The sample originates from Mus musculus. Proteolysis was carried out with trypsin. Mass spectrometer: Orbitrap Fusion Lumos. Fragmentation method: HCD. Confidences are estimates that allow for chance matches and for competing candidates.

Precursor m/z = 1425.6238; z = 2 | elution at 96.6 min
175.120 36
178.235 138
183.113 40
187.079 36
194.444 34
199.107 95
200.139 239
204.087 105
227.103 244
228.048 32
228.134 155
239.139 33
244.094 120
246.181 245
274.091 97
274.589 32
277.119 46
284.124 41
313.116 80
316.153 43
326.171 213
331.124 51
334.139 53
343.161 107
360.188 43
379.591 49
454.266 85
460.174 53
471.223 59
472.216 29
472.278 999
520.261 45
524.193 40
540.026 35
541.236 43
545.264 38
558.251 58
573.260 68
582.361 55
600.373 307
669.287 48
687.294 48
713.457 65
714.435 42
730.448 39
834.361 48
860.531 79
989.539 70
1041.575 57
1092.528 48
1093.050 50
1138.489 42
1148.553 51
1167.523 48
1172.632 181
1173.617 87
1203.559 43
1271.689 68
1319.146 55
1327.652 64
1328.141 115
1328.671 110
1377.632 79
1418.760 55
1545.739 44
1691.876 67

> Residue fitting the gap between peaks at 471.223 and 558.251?
With a residue mass of 87.032, serine (S) matches the gap of 87.028.

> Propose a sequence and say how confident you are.
NIDQSEFEGFS(ph)FVNS(ph)EFLKPEVK
Confidence: 0.99

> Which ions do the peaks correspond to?
246.181 y2 | 472.278 y4 | 600.373 y5 | 713.457 y6 | 860.531 y7 | 228.134 b2 | 343.161 b3 | 471.223 b4 | 558.251 b5 | 687.294 b6 | 834.361 b7 | 454.266 y4-H2O | 582.361 y5-H2O | 1172.632 y10-H3PO4 | 1271.689 y11-H3PO4 | 1418.760 y12-H3PO4 | 1138.489 y18-NH3++ | 669.287 b6-H2O | 200.139 a2 | 199.107 internal-PE-CO | 227.103 internal-PE | 244.094 internal-DQ | 277.119 internal-EF | 313.116 internal-DQS-H2O | 326.171 internal-PEV | 331.124 internal-DQS | 334.139 internal-FEG

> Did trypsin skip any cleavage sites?
The peptide contains none.

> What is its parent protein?
Isoform Beta-II of Protein kinase C beta type (Prkcb, P68404-2), residues 650 to 672.

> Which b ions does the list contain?
b2, b3, b4, b5, b6 and b7.

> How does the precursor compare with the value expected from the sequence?
The expected m/z is 1425.6192, making the error +3.2 ppm.